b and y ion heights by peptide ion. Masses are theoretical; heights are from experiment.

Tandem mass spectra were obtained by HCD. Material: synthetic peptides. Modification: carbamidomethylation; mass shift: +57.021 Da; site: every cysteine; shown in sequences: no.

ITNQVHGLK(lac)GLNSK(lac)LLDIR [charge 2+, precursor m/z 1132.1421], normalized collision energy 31
(175.119,33%) (y1)
(215.139,8%) (b2)
(288.203,100%) (y2)
(329.182,10%) (b3)
(403.230,12%) (y3)
(457.241,18%) (b4)
(516.314,9%) (y4)
(556.309,18%) (b5)
(572.340,2%) (y9++)
(693.368,16%) (b6)
(750.389,7%) (b7)
(854.491,5%) (y14++)
(863.473,15%) (b8)
(874.489,3%) (b15++)
(916.546,1%) (y7)
(988.544,2%) (b17++)
(1025.076,3%) (y17++)
(1030.589,3%) (y8)
(1063.589,20%) (b9)
(1120.611,9%) (b10)
(1143.673,1%) (y9)
(1200.695,16%) (y10)
(1233.695,3%) (b11)
(1347.738,2%) (b12)
(1400.811,8%) (y11)
(1570.916,5%) (y13)
(1634.886,3%) (b14)
(1707.975,1%) (y14)
(1807.044,5%) (y15)

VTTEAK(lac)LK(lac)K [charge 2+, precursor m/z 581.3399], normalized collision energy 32
(147.113,37%) (y1)
(201.123,67%) (b2)
(330.718,2%) (y4++)
(347.229,47%) (y2)
(366.237,7%) (y5++)
(408.229,1%) (b7++)
(430.758,4%) (y6++)
(431.214,5%) (b4)
(460.313,36%) (y3)
(481.282,16%) (y7++)
(502.251,9%) (b5)
(531.806,4%) (y8++)
(660.429,29%) (y4)
(702.367,3%) (b6)
(731.466,68%) (y5)
(815.451,6%) (b7)
(860.509,42%) (y6)
(961.556,100%) (y7)
(1015.567,1%) (b8)
(1062.604,40%) (y8)

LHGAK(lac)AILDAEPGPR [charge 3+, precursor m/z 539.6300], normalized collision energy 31
(165.100,1%) (y3++)
(175.119,25%) (y1)
(213.627,23%) (y4++)
(251.150,8%) (b2)
(290.166,13%) (b5++)
(308.172,3%) (b3)
(313.666,1%) (y6++)
(325.685,16%) (b6++)
(329.193,10%) (y3)
(379.209,5%) (b4)
(382.227,9%) (b7++)
(426.246,100%) (y4)
(427.722,3%) (y8++)
(438.769,3%) (b8++)
(496.282,6%) (b9++)
(555.289,11%) (y5)
(579.325,16%) (b5)
(596.322,1%) (b11++)
(619.841,1%) (y11++)
(626.326,33%) (y6)
(650.362,68%) (b6)
(741.353,57%) (y7)
(752.399,2%) (y14++)
(763.446,39%) (b7)
(854.437,27%) (y8)
(876.530,5%) (b8)
(967.521,2%) (y9)
(991.557,8%) (b9)
(1038.558,1%) (y10)
(1062.594,4%) (b10)

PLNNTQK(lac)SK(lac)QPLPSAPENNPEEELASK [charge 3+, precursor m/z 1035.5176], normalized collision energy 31
(147.113,14%) (y1)
(211.144,12%) (b2)
(234.145,17%) (y2)
(305.182,10%) (y3)
(325.187,18%) (b3)
(418.266,7%) (y4)
(439.230,10%) (b4)
(540.278,20%) (b5)
(578.304,11%) (b9++)
(630.291,7%) (y11++)
(642.333,7%) (b10++)
(668.336,11%) (b6)
(678.818,19%) (y12++)
(690.859,22%) (b11++)
(714.336,38%) (y13++)
(757.852,5%) (y14++)
(806.378,100%) (y15++)
(868.452,24%) (b7)
(902.447,39%) (y8)
(911.447,21%) (y17++)
(955.484,5%) (b8)
(975.476,4%) (y18++)
(1119.050,6%) (y20++)
(1130.532,6%) (y10)
(1150.579,4%) (b20++)
(1155.600,19%) (b9)
(1283.659,37%) (b10)
(1356.628,50%) (y12)
(1380.712,1%) (b11)
(1493.796,6%) (b12)
(1611.750,78%) (y15)
(1821.886,8%) (y17)

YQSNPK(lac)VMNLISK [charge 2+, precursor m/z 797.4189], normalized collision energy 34
(147.113,17%) (y1)
(234.145,46%) (y2)
(292.129,100%) (b2)
(347.229,18%) (y3)
(379.161,18%) (b3)
(460.313,12%) (y4)
(493.204,5%) (b4)
(551.320,47%) (y9++)
(574.356,21%) (y5)
(590.257,4%) (b5)
(705.396,47%) (y6)
(790.373,2%) (b6)
(804.465,33%) (y7)
(889.441,4%) (b7)
(1004.581,12%) (y8)
(1020.482,2%) (b8)
(1101.634,90%) (y9)
(1215.677,12%) (y10)
(1302.709,40%) (y11)

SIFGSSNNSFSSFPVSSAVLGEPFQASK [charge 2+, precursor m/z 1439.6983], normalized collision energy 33
(201.123,3%) (b2)
(234.145,6%) (y2)
(305.182,9%) (y3)
(433.241,14%) (y4)
(580.309,4%) (y5)
(677.362,100%) (y6)
(806.404,8%) (y7)
(863.426,37%) (y8)
(976.510,30%) (y9)
(1075.578,8%) (y10)
(1146.615,4%) (y11)
(1233.647,6%) (y12)
(1320.679,16%) (y13)
(1516.801,28%) (y15)
(1663.869,4%) (y16)

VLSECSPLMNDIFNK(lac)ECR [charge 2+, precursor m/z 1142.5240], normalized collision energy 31
(175.119,38%) (y1)
(213.160,100%) (b2)
(300.192,85%) (b3)
(1131.517,6%) (b10)

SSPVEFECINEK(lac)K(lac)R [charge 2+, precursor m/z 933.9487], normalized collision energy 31
(175.071,6%) (b2)
(175.119,63%) (y1)
(272.124,26%) (b3)
(371.193,26%) (b4)
(375.235,35%) (y2)
(500.235,14%) (b5)
(575.351,64%) (y3)
(647.304,5%) (b6)
(704.394,31%) (y4)
(776.346,8%) (b7)
(818.437,100%) (y5)
(846.893,1%) (b13++)
(931.521,37%) (y6)
(1049.461,1%) (b9)
(1091.551,1%) (y7)

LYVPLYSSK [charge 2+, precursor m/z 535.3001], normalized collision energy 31
(147.113,5%) (y1)
(234.145,3%) (y2)
(277.155,95%) (b2)
(299.166,2%) (y5++)
(321.177,11%) (y3)
(347.692,17%) (y6++)
(376.223,4%) (b3)
(397.226,6%) (y7++)
(473.276,3%) (b4)
(484.240,23%) (y4)
(597.324,4%) (y5)
(694.377,100%) (y6)
(793.445,36%) (y7)
(923.487,1%) (b8)
(956.509,9%) (y8)